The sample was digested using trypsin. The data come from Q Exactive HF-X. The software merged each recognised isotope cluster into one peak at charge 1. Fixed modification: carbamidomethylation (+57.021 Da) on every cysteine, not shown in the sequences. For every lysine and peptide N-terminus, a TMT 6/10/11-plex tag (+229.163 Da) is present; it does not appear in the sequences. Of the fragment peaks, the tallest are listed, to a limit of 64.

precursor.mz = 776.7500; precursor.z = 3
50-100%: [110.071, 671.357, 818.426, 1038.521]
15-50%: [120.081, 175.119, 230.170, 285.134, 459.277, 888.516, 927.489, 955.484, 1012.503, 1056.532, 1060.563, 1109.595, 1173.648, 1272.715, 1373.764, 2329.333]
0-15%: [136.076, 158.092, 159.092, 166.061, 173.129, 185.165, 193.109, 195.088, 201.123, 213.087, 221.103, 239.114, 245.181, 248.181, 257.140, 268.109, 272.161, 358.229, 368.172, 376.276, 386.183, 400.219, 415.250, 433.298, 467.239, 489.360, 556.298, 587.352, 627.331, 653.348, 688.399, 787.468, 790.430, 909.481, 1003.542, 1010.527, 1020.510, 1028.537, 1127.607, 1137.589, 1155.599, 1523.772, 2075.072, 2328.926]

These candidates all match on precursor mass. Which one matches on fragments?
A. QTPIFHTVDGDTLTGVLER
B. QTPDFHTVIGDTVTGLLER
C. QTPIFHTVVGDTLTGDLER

Best fit: B
b and y ions matched in the spectrum: 7 for A, 17 for B and 3 for C.

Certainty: 99%
Matched peaks:
110.071	imm(H)
671.357	b4
1038.521	b7-18
818.426	b5
1060.563	y10
955.484	b6
1173.648	y11
1056.532	b7
888.516	y8
230.170	tag ion
175.119	y1
1272.715	y12
927.489	a6
285.134	internal-FH
120.081	imm(F)
1373.764	y13
459.277	b2
790.430	a5
358.229	b1
1137.589	b8-18
368.172	internal-FHT-18
688.399	y6
1003.542	y9
1028.537	a7
386.183	internal-FHT
257.140	internal-FH-28
587.352	y5
239.114	internal-HT
221.103	internal-HT-18
787.468	y7
173.129	internal-TV-28
201.123	internal-TV
400.219	y3-17
653.348	b4-18
158.092	y1-17
1127.607	a8
272.161	internal-TGL
213.087	internal-PD
1523.772	b12-18
1155.599	b8